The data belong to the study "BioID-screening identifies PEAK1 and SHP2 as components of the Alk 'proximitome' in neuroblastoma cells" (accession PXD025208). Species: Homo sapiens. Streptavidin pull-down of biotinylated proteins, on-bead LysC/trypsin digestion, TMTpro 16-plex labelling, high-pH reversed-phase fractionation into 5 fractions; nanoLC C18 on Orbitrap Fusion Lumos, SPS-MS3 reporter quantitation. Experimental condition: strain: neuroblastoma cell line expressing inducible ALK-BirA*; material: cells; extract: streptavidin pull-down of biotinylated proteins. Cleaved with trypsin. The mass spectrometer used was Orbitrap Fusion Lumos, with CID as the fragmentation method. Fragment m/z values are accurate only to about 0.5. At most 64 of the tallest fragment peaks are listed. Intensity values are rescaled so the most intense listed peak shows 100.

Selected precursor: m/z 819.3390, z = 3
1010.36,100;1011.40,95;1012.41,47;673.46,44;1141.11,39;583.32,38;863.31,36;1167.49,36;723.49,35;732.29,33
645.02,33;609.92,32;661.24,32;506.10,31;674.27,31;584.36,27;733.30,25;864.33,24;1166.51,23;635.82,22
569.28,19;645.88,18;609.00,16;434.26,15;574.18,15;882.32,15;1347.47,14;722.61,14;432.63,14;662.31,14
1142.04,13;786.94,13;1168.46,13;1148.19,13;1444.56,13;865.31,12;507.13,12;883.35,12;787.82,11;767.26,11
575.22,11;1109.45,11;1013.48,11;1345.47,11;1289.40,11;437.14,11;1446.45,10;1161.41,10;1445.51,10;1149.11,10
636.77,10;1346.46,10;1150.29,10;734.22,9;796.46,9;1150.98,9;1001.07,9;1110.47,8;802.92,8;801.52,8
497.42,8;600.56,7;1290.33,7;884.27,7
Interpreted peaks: y3 +FDR = 437.14 | y4 +H = 574.18 | y5 +S = 661.24 | y6 +A = 732.29 | y7 +M = 863.31 | y9 +VF = 1109.45 | y10 +G = 1166.51 | y13^2 +C(triox)GA = 723.49 | b1 +(tmtpro)-E = 434.26 | b2 +C(mmts) = 583.32 | b4 +PS = 767.26 | b5 +D = 882.32 | b10 = 1347.47 | b11 +V = 1446.45 | b18^2 = 1141.11 | y8 or b16^2 = 1010.36 | y5 M+1 = 662.31 | y9 M+1 = 1110.47
Rank 1: (tmtpro)-EC(mmts)PSDEC(triox)GAGVFMASHFDR (85%)
Modifications: a TMTpro tag on the N-terminus, methylthio (MMTS) blocking on C2 and trioxidation on C7
Calculated monoisotopic mass: 2454.9873 Da
Intensity explained: 36%
From protein: Ubiquitin-ribosomal protein eS31 fusion protein (RPS27A, P62979)
Observed mass: 2454.995 Da
Stretches of unproven order: P3-S4, C7-A9, F17-D18